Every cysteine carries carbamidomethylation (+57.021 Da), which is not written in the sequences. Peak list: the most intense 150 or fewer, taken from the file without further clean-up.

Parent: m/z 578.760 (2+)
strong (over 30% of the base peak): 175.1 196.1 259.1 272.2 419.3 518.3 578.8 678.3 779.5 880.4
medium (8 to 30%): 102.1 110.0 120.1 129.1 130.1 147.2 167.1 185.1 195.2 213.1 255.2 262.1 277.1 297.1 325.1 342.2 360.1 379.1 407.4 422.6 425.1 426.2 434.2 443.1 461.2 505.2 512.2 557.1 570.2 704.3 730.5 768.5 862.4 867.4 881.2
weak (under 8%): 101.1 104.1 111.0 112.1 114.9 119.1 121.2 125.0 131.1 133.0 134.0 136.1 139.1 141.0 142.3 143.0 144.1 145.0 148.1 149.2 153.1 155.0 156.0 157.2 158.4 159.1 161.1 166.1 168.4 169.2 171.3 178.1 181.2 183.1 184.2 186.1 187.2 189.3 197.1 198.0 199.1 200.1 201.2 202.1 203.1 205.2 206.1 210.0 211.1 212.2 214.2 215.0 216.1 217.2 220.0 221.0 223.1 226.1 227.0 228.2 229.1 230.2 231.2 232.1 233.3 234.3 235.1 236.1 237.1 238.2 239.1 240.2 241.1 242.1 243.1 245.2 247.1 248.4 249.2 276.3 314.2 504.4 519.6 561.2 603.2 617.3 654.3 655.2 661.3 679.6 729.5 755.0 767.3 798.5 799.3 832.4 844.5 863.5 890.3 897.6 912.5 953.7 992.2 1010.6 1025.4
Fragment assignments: 102.1 [a_1]; 120.1 [Imm-F]; 157.2 [y_1-H2O]; 175.1 [y_1]; 249.2 [a_2]; 255.2 [y_2-NH3]; 259.1 [b_2-H2O]; 272.2 [y_2]; 277.1 [b_2]; 360.1 [b_3-H2O]; 419.3 [y_3]; 461.2 [b_4-H2O]; 518.3 [y_4]; 661.3 [y_5-NH3]; 678.3 [y_5]; 779.5 [y_6]; 862.4 [y_7-H2O]; 867.4 [b_7-H2O]; 880.4 [y_7]; 881.2 [y_7 isotope]
Rank 1: EM[Oxidation]TTCVFPR (secure)
Molecular formula: C48H77N13O16S2
Matched intensity: 49%
Bond coverage: 7 of 8
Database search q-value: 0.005
Observed mass: 1155.505 Da
Order not shown by the fragments: E1-M2

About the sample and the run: Peptides were generated by digestion with trypsin. The mass spectrometer used for acquisition was Orbitrap Fusion Lumos. MS2 resolution: low (0.5 m/z tolerance).